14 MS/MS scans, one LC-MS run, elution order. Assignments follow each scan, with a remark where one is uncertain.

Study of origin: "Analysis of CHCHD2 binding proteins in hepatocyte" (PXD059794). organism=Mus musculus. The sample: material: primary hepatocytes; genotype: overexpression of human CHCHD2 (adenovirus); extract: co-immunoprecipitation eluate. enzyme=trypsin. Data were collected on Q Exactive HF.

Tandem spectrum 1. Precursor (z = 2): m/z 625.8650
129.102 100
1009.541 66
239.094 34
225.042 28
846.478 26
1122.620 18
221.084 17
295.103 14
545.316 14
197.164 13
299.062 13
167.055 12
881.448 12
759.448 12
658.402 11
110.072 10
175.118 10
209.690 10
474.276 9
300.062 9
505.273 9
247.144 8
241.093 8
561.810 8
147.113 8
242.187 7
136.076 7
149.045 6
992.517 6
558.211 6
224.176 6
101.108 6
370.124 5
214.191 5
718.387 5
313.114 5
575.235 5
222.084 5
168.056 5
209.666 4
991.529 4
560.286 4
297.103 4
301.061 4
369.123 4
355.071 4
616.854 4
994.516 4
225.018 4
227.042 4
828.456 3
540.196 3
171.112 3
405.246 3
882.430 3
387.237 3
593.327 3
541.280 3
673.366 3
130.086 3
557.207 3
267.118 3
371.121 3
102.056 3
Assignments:
- 147.113: y1
- 474.276: y4
- 545.316: y5
- 658.402: y6
- 759.448: y7
- 846.478: y8
- 1009.541: y9
- 505.273: y9(2+)
- 1122.620: y10
- 561.810: y10(2+)
- 242.187: b2
- 405.246: b3
- 593.327: b5
- 129.102: y1-18
- 130.086: y1-17
- 828.456: y8-18
- 991.529: y9-18
- 992.517: y9-17
- 224.176: b2-18
- 387.237: b3-18
- 101.108: a1
- 214.191: a2
- 616.854: prec-18(2+)
- 136.076: immonium Y
Possible peptides:
1. KIYSTLAGNRK | high
Modified residues: none
Calculated monoisotopic mass: 1249.7143 Da
Protein: Electrogenic aspartate/glutamate antiporter SLC25A13, mitochondrial (Slc25a13, Q9QXX4)
Neutral mass: 1249.715 Da

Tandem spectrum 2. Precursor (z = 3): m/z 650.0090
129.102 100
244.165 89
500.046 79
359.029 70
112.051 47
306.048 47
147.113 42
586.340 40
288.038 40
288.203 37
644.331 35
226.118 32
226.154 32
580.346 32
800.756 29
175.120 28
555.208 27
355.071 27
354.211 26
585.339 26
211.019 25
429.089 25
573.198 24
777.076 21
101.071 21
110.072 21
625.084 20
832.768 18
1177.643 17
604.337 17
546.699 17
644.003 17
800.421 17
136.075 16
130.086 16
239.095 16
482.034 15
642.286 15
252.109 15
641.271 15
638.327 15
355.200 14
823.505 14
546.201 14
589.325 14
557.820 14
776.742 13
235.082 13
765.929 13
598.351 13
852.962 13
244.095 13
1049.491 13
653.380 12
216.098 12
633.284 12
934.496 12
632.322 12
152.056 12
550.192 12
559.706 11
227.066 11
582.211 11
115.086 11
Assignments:
- 147.113: y1
- 244.165: y2
- 598.351: y6
- 823.505: y8
- 1177.643: y11
- 589.325: y11(2+)
- 653.380: y12(2+)
- 765.929: y14(2+)
- 852.962: y16(2+)
- 244.095: b2
- 129.102: y1-18
- 130.086: y1-17
- 226.154: y2-18
- 580.346: y6-18
- 227.066: b2-17
- 101.071: a1
- 216.098: a2
- 644.003: prec-18(3+)
- 644.331: prec-17(3+)
- 354.211: internal PQK
Possible peptides:
1. QDSSPQKPQEPKPTGVPK | fairly high
Modified residues: none
Calculated monoisotopic mass: 1947.0062 Da
Neutral mass: 1947.005 Da

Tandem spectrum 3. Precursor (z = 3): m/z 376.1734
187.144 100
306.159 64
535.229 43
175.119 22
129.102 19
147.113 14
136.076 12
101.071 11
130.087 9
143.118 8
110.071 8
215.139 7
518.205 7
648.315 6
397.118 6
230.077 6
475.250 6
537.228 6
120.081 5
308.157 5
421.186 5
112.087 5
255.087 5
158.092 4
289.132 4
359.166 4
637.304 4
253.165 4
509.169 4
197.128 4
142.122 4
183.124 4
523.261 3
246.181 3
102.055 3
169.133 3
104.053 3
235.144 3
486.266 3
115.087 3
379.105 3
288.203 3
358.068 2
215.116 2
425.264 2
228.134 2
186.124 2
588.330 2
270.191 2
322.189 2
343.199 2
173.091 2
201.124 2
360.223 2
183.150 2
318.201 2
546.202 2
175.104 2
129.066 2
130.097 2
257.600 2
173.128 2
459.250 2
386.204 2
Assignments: -
Possible peptides: no peptide assigned
Neutral mass: 1125.498 Da

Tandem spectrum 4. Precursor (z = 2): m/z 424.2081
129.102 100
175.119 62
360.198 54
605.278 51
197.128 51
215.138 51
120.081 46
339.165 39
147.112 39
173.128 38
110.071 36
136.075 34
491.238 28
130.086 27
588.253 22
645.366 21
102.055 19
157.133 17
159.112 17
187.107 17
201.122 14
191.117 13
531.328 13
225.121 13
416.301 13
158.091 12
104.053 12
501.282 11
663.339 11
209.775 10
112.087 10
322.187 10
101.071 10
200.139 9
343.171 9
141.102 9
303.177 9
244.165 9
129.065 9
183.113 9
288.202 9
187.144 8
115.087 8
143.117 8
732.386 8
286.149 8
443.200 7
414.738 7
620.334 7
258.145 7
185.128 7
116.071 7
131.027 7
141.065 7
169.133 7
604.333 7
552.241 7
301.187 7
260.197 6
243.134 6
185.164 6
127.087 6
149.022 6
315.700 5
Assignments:
- 175.119: y1
- 303.177: y2
- 360.198: y3
- 491.238: y4
- 605.278: y5
- 243.134: b2
- 158.091: y1-17
- 286.149: y2-17
- 343.171: y3-17
- 588.253: y5-17
- 225.121: b2-18
- 339.165: b3-18
- 102.055: a1
- 215.138: a2
- 101.071: immonium Q
- 104.053: immonium M
- 112.087: immonium R-17
Possible peptides:
1. ELNMGQR | high
Modified residues: none
Calculated monoisotopic mass: 846.4018 Da
Protein: Medium-chain specific acyl-CoA dehydrogenase, mitochondrial (Acadm, P45952)
Neutral mass: 846.402 Da

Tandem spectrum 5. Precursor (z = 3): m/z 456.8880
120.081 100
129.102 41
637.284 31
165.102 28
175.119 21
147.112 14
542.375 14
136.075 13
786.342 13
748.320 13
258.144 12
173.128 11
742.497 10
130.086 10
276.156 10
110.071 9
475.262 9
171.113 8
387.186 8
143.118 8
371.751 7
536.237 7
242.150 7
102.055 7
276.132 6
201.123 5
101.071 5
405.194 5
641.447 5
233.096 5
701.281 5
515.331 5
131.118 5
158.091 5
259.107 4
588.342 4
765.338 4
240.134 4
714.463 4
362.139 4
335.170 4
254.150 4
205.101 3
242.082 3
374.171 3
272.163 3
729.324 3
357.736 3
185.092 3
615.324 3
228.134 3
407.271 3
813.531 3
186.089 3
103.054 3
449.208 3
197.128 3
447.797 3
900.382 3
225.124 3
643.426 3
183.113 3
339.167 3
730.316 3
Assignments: -
Possible peptides: unknown
Neutral mass: 1367.642 Da

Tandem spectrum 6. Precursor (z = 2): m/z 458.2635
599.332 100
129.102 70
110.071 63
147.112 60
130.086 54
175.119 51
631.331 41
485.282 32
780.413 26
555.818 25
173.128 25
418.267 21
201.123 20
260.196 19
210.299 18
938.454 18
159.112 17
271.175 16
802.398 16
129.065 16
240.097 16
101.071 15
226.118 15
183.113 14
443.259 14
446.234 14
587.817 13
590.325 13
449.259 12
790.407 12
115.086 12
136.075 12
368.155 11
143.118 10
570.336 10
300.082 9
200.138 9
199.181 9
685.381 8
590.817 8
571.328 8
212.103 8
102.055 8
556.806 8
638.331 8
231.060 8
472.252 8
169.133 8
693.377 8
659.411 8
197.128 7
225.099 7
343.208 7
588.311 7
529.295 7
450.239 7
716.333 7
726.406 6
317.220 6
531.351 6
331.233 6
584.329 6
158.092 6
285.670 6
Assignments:
- 147.112: y1
- 260.196: y2
- 331.233: y3
- 418.267: y4
- 531.351: y5
- 659.411: y6
- 129.102: y1-18
- 130.086: y1-17
- 201.123: y4-17(2+)
- 240.097: b2-17
- 368.155: b3-17
- 638.331: b6-18
- 101.071: a1
- 449.259: prec-18(2+)
Possible peptides:
1. QQQLSALK | fairly high
Modified residues: none
Calculated monoisotopic mass: 914.5185 Da
Protein: Myosin-10 (Myh10, Q61879)
Neutral mass: 914.512 Da

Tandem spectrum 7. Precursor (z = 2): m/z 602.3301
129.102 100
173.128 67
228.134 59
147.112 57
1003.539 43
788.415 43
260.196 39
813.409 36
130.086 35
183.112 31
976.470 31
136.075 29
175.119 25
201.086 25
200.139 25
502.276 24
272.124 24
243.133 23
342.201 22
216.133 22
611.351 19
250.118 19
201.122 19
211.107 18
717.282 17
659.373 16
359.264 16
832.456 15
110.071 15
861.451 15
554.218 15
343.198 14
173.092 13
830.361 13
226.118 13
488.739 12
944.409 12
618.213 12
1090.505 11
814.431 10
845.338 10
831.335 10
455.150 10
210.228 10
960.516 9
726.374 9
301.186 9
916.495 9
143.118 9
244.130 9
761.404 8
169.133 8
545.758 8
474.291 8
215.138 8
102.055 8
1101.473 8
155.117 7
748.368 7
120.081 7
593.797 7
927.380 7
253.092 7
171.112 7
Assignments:
- 175.119: y1
- 659.373: y5
- 788.415: y6
- 916.495: y7
- 1003.539: y8
- 502.276: y8(2+)
- 201.122: b2
- 183.112: b2-18
- 173.128: a2
- 102.055: immonium E
Possible peptides:
1. SISKEEILER | fairly high
Modified residues: none
Calculated monoisotopic mass: 1202.6507 Da
Protein: Peroxisomal bifunctional enzyme (Ehhadh, Q9DBM2)
Neutral mass: 1202.646 Da

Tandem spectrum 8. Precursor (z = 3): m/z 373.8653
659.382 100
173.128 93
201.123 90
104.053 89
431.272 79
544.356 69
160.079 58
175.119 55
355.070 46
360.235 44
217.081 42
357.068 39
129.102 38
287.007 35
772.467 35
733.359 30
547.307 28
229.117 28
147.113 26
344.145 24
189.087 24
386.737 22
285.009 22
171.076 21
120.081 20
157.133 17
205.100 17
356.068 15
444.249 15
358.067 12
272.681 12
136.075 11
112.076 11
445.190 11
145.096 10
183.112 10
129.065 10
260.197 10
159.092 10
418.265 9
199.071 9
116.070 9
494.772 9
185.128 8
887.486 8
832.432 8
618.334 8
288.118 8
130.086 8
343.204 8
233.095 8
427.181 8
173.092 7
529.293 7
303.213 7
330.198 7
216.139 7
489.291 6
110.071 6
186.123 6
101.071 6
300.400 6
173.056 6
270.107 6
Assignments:
- 175.119: y1
- 431.272: b4
- 544.356: b5
- 659.382: b6
- 120.081: immonium F
Possible peptides:
1. AVFILDNDGR | medium
Neutral mass: 1118.574 Da

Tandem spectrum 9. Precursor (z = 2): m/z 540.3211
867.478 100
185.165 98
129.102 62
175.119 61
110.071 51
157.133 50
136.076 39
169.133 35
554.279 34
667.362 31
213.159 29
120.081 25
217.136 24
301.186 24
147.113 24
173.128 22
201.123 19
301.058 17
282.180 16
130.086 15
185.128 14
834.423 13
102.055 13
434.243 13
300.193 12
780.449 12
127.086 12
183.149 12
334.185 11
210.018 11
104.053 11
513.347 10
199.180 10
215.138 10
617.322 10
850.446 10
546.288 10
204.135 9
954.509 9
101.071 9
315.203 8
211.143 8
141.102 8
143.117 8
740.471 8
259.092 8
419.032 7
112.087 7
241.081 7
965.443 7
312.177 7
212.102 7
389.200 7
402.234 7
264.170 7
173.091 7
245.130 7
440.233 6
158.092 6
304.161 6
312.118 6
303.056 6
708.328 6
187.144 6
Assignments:
- 175.119: y1
- 440.233: y3
- 667.362: y5
- 334.185: y5(2+)
- 780.449: y6
- 867.478: y7
- 434.243: y7(2+)
- 213.159: b2
- 300.193: b3
- 158.092: y1-17
- 850.446: y7-17
- 282.180: b3-18
- 185.165: a2
- 101.071: immonium Q
- 110.071: immonium H
- 112.087: immonium R-17
Possible peptides:
1. VISLQVHQR | very low
Neutral mass: 1078.628 Da

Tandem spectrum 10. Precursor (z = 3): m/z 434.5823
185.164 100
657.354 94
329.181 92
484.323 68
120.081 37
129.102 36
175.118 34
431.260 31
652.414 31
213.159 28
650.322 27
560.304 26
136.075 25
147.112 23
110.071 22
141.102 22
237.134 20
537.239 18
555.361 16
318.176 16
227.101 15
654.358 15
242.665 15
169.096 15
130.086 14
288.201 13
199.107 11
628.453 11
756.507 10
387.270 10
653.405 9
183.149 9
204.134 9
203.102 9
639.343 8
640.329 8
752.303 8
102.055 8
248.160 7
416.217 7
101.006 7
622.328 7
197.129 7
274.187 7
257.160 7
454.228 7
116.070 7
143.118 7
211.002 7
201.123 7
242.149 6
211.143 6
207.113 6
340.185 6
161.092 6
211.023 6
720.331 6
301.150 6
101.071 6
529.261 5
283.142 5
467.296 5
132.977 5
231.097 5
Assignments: -
Possible peptides: not identified
Neutral mass: 1300.725 Da

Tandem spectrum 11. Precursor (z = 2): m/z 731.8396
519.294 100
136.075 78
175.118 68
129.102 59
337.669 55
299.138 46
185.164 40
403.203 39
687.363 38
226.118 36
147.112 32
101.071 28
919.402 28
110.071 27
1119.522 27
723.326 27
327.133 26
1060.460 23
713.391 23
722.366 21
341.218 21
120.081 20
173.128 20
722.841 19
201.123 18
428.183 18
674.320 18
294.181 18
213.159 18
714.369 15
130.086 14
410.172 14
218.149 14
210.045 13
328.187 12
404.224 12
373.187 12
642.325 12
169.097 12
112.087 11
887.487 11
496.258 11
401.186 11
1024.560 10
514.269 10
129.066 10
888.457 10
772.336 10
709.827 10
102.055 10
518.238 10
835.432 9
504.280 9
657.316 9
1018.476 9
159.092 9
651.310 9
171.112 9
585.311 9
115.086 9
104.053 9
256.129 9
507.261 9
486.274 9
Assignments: -
Possible peptides: no peptide assigned
Neutral mass: 1461.665 Da

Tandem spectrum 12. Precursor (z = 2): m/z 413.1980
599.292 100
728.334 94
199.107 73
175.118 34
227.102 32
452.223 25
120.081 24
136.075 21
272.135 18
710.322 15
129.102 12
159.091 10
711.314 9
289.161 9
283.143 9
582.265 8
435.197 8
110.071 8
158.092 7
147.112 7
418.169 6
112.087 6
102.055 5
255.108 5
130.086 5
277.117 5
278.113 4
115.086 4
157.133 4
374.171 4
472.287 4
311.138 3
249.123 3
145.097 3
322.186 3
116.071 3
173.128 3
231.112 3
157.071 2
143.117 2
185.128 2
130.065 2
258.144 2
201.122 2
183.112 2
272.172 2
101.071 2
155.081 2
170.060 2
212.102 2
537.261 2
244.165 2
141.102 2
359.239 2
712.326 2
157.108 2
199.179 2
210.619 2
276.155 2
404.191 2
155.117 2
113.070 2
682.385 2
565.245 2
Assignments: -
Possible peptides: no peptide assigned
Neutral mass: 824.381 Da

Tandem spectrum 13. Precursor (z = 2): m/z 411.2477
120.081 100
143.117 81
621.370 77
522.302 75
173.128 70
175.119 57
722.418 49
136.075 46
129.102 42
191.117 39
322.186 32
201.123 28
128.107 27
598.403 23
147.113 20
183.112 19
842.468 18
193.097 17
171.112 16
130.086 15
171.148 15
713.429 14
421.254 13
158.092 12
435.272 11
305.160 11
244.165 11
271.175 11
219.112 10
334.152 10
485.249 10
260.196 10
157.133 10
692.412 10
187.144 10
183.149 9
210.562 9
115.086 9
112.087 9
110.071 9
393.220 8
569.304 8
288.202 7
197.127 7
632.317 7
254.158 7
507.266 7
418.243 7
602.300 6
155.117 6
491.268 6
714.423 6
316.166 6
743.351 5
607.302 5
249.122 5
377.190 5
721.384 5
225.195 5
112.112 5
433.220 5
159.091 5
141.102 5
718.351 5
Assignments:
- 175.119: y1
- 288.202: y2
- 435.272: y3
- 522.302: y4
- 621.370: y5
- 722.418: y6
- 201.123: b2
- 158.092: y1-17
- 271.175: y2-17
- 418.243: y3-17
- 183.112: b2-18
- 173.128: a2
- 112.087: immonium R-17
- 120.081: immonium F
Possible peptides:
1. VTVSFIR | fairly high
Modified residues: none
Calculated monoisotopic mass: 820.4807 Da
Protein: Unconventional myosin-Vb (Myo5b, P21271)
Neutral mass: 820.481 Da
Further peaks fit a co-eluting peptide: GYRPQFYFR (3+), giving y2 322.186, b3 377.190, y3 485.249, b5 602.300, y4 632.317

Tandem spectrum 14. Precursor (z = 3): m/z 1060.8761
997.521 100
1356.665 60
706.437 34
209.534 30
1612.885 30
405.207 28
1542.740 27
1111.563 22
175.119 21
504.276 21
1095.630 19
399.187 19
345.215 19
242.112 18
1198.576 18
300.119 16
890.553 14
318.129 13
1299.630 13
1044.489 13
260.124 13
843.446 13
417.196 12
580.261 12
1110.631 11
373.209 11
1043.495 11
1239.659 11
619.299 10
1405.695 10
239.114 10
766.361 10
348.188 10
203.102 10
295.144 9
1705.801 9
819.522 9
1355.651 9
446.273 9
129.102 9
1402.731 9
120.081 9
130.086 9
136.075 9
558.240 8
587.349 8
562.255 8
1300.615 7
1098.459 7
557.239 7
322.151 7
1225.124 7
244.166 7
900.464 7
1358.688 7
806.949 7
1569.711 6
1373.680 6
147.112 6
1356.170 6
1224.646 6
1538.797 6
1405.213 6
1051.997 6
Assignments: -
Possible peptides: unidentified
Neutral mass: 3179.606 Da